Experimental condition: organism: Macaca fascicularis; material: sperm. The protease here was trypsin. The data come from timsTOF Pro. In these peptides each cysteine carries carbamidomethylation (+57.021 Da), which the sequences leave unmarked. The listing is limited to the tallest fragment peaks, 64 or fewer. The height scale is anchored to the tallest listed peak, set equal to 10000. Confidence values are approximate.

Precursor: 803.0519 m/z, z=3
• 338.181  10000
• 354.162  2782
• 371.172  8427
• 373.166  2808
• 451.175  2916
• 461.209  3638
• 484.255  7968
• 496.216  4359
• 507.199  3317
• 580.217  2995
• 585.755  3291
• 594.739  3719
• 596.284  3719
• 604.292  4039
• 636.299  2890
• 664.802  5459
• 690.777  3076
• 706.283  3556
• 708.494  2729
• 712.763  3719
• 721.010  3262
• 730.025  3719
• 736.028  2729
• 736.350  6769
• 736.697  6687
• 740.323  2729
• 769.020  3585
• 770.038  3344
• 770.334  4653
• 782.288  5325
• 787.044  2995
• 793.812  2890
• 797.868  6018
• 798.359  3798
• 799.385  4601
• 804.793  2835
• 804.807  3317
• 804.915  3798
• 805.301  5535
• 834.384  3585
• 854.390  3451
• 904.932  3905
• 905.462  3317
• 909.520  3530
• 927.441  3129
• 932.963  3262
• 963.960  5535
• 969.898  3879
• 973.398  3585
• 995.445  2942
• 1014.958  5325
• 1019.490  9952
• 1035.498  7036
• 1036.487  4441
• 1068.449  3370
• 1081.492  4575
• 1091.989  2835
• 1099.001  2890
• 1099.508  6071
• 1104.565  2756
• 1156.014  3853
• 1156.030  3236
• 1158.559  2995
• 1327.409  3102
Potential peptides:
1) PLCIDGNPVLLSHHNVMGDYR | favoured
Matched peaks: 338.181 [y2] | 740.323 [y6] | 854.390 [y7] | 496.216 [y8²⁺] | 664.802 [y11²⁺] | 904.932 [y16²⁺] | 1099.001 [y19²⁺] | 371.172 [b3] | 484.255 [b4] | 770.334 [b7] | 1035.498 [b19²⁺] | 1099.508 [y19²⁺ M+1]